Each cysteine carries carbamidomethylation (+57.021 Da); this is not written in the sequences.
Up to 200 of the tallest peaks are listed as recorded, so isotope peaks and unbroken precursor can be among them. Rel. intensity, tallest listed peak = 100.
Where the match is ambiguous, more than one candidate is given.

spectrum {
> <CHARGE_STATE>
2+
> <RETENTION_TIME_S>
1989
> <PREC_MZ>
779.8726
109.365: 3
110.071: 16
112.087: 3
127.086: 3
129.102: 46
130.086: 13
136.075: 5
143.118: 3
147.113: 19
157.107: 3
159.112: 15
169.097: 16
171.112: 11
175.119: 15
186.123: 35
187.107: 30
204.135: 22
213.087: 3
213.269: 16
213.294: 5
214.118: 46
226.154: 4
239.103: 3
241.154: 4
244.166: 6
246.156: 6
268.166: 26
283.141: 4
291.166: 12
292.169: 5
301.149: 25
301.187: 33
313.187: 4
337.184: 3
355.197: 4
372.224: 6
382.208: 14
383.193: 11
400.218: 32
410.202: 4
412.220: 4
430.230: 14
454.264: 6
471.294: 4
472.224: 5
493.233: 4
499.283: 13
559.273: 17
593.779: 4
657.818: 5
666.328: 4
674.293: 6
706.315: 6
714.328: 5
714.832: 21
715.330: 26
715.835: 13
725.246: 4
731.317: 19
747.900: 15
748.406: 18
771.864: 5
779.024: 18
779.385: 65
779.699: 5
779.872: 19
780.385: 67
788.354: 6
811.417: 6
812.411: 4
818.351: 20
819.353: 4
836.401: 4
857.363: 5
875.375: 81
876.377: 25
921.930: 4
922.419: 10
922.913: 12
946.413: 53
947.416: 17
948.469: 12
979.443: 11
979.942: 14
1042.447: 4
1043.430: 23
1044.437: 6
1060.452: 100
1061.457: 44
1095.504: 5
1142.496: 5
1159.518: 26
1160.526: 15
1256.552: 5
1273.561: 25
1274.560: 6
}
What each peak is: y1 +K at 147.113, y2 +P at 244.166, y3 +G at 301.187, y4 +E at 430.230, y5 +E at 559.273, y6 +D at 674.293, y7 +G at 731.317, y8 +S at 818.351, y9 +G at 875.375, y10 +A at 946.413, y11 +N at 1060.452, y12 +V at 1159.518, y13 +N at 1273.561, b2 +VS at 187.107, b4 +VN at 400.218, b5 +V at 499.283, y1-H2O at 129.102, y1-NH3 at 130.086, y2-H2O at 226.154, y4-H2O at 412.220, y9-H2O at 857.363, y11-H2O at 1042.447, y11-NH3 at 1043.430, y12-NH3 at 1142.496, y13-NH3 at 1256.552, b2-H2O at 169.097, b3-H2O at 268.166, b4-H2O at 382.208, b4-NH3 at 383.193, a2 at 159.112, a4 at 372.224, a5 at 471.294, precursor++ at 779.872, int. VN-CO at 186.123, int. VN at 214.118, int. SVN-H2O at 283.141, int. SVN at 301.149, int. VNV at 313.187, y8 13C at 819.353, y9 13C at 876.377, y10 13C at 947.416, y11-NH3 13C at 1044.437, y11 13C at 1061.457, y12 13C at 1160.526, y13 13C at 1274.560
Matches:
1. VSVNVNAGSGDEEGPK | very high, 99%
Chemical formula: C63H103N19O27; Precursor mass error: +2.3 ppm; Explained intensity: 64%; Backbone bonds with an ion: 14 of 15; From protein: Uncharacterized protein (DPMN_115292, A0A9D4KM63); Observed mass: 1557.731 Da; Residues the ladder does not order: V1-S2

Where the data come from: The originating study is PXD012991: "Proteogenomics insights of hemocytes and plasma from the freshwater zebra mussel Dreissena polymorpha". The material is from Dreissena polymorpha. Proteins were proteolysed with trypsin. Mass spectrometer: Q Exactive.